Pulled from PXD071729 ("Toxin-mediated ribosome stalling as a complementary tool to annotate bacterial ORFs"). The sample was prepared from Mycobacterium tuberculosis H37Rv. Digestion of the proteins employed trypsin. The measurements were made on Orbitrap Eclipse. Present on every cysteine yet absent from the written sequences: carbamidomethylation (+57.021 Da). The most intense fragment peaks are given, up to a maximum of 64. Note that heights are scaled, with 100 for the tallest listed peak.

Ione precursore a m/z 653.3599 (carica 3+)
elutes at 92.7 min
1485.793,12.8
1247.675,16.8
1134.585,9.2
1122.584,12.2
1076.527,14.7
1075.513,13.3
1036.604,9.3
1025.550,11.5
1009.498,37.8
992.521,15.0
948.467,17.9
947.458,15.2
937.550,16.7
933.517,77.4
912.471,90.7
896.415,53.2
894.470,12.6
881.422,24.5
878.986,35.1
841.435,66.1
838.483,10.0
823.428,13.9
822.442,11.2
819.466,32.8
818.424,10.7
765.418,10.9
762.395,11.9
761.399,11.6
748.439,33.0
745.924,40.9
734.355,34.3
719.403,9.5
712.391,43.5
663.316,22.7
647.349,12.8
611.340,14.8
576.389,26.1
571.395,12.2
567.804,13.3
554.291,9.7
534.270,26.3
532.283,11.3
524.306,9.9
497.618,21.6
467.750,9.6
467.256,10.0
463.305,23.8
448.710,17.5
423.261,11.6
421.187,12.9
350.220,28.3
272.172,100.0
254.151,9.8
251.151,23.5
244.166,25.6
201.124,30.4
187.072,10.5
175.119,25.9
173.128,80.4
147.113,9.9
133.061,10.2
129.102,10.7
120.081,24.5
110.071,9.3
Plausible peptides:
- LHVIIGDANLAETSTYLK: 0.99
Modified residues: none
Calculated mass: 1957.0520 Da
Share of listed intensity explained: 39%
Bonds covered: 14 of 17
Source protein: Pup deamidase/depupylase (dop, P9WNU9)
Residues: 241-258
Protein's organism: Mycobacterium tuberculosis
Residues whose order the peaks leave open: L1-H2, G6-D7, Y16-L17
Ions assigned: immonium H at 110.071, y_1-H2O at 129.102, y_1 at 147.113, b_2 at 251.151, b_3 at 350.220, y_3 at 423.261, b_4 at 463.305, b_9(2+) at 467.256, y_4 at 524.306, b_5 at 576.389, y_5 at 611.340, prec-H2O(3+) at 647.349, y_6 at 712.391, b_7 at 748.439, b_8 at 819.466, y_7-H2O at 823.428, y_7 at 841.435, y_8-H2O at 894.470, y_8 at 912.471, b_9 at 933.517, y_9 at 1025.550, y_10-NH3 at 1122.584
Looks chimeric with: VRDYINGEQFAELMDR/3 at m/z 652.65, with y_1 at 175.119, y_3 at 421.187, b_4 at 534.270, y_5 at 663.316, y_6 at 734.355, b_6 at 761.399, y_7 at 881.422, b_8 at 947.458, b_9 at 1075.513